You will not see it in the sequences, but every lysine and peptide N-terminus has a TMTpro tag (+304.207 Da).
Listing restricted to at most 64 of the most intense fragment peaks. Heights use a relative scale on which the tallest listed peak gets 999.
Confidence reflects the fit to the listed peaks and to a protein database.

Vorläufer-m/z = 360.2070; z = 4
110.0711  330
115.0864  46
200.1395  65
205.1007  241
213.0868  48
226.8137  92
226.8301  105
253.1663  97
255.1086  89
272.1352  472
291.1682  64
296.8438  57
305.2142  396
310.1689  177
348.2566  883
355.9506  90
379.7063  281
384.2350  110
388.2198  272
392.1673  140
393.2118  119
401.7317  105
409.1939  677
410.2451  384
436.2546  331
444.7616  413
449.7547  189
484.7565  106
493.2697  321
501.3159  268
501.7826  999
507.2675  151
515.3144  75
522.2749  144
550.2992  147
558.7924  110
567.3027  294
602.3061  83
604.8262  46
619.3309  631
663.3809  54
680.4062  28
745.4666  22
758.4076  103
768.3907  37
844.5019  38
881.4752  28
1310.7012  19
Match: MNIRPLHD(-h2o)R 0.85
Calculated mass: 1436.7995 Da
Mass error: -0.4 ppm
Cleavages seen: 7 of 8
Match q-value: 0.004
Observed mass: 1436.799 Da
Residues whose order the peaks leave open: D8-R9
Peak labels:
m/z 110.0711: imm. H
m/z 205.1007: y3++
m/z 255.1086: y2-NH3+
m/z 272.1352: y2+
m/z 296.8438: y7+++
m/z 305.2142: cleaved tag
m/z 310.1689: y5++
m/z 355.9506: precursor-NH3++++
m/z 379.7063: y6-NH3++
m/z 384.2350: int. NIR
m/z 388.2198: y6++
m/z 392.1673: y3-NH3+
m/z 401.7317: b4-NH3++
m/z 409.1939: y3+
m/z 410.2451: b4++
m/z 436.2546: b1+
m/z 444.7616: y7++
m/z 493.2697: y8-NH3++
m/z 501.7826: y8++
m/z 515.3144: b6++
m/z 522.2749: y4+
m/z 550.2992: b2+
m/z 602.3061: y5-NH3+
m/z 619.3309: y5+
m/z 663.3809: b3+
m/z 758.4076: y6-NH3+

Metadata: Digestion of the proteins employed trypsin. Instrument: Orbitrap Fusion Lumos.